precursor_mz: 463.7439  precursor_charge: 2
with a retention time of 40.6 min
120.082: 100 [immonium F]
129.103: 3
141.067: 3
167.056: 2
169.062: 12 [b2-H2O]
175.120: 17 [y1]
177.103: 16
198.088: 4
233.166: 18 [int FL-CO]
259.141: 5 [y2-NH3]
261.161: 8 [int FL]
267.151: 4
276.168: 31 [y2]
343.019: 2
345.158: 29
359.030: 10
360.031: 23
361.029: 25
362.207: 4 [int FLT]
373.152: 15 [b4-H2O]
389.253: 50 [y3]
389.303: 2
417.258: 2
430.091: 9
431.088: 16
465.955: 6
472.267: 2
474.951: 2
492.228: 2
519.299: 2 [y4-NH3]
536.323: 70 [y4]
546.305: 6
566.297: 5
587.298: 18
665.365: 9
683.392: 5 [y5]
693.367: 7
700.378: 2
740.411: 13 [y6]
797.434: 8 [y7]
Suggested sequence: EGGFFLTR
Certainty: 0.99
Also possible: none
Modifications: none | Molecular formula: C43H63N11O12 | Calculated mass: 925.4658 Da | Mass error: +8.1 ppm

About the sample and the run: Sample species: Homo sapiens. Acquired with HCD fragmentation.